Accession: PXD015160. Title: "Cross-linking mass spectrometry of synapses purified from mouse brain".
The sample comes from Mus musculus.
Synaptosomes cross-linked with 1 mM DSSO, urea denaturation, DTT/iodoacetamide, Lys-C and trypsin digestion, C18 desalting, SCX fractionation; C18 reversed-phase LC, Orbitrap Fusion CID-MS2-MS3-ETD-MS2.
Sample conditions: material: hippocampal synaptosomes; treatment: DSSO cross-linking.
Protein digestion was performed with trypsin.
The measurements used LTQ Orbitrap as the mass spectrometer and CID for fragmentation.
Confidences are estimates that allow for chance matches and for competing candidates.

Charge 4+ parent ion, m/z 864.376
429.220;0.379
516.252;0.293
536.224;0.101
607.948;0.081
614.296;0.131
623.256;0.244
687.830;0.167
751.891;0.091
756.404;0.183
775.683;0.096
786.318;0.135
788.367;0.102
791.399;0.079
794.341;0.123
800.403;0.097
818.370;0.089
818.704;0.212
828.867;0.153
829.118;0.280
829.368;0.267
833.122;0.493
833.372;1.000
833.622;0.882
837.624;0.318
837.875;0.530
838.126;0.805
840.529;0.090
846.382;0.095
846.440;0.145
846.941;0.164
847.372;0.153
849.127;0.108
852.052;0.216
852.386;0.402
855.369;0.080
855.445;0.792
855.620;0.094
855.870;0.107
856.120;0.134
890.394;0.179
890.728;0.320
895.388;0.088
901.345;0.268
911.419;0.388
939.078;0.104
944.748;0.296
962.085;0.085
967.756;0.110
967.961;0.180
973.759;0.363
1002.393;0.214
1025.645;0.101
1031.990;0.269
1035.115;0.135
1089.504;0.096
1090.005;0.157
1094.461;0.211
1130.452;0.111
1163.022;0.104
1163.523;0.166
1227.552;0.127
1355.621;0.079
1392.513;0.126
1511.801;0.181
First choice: RVSQGHNGDLYFSNVM[Oxidation]LQDM[Dioxidation]QTDYSC[Carbamidomethyl]NAR
ID confidence: very low, 35%
Identified fragments:
- 607.948: b16^3+
- 614.296: b11^2+
- 687.830: b12^2+
- 788.367: b14^2+
- 911.419: b16^2+
- 967.961: b17^2+
- 1031.990: b18^2+
- 1089.504: b19^2+
- 1090.005: b19^2+ 13C
- 1392.513: y11